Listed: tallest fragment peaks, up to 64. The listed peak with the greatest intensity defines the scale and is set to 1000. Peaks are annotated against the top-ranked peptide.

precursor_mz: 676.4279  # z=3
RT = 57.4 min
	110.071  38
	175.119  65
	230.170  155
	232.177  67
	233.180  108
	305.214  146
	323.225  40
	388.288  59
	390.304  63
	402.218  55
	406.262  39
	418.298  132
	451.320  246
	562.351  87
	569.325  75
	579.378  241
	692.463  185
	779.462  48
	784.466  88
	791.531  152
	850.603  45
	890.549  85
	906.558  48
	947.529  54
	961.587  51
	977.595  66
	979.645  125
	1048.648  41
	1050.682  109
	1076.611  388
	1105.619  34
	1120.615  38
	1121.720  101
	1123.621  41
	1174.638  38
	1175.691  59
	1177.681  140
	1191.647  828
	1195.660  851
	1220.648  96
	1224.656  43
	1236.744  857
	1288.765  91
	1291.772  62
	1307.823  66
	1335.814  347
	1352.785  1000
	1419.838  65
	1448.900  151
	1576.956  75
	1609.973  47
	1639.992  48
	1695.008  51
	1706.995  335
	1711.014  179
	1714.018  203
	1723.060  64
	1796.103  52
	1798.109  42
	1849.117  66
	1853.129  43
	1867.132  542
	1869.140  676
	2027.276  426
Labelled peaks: tag ion 305.214; a1 390.304; b1 418.298; y1 451.320; y2-NH3 562.351; y2 579.378; y3 692.463; y4 791.531; b2 850.603; y5 906.558; y6 977.595; b3 979.645; b4 1050.682; b5 1121.720; y8 1177.681; b6 1236.744; a7 1307.823; b7 1335.814; b8 1448.900; b9 1576.956; y9 1609.973; prec 2027.276
Proposed peptide: (tmtpro)-IK(tmtpro)EAADVIQK(tmtpro)
Reliability: secure, 99%
Competing matches: none
Calculated mass: 2026.2608 Da | Precursor error: +0.5 ppm | Explained intensity: 36% | Cleavages seen: 9 of 9 | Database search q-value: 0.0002 | Protein match: Exocyst complex component 5 (Exoc5, P97878) | Position in protein: 156-165 | Protein's organism: Rattus norvegicus | Residues whose order the peaks leave open: none

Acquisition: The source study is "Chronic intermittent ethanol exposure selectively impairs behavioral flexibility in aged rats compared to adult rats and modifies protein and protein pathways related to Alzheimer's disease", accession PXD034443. Sample species: Rattus norvegicus. Recorded for this sample: material: hippocampus; time: aged (70 weeks old at start); tmt mix: ethanol gavage and water gavage rats; fraction: 10. The protein sample was treated with trypsin for digestion. The mass spectrometer used for acquisition was Q Exactive HF.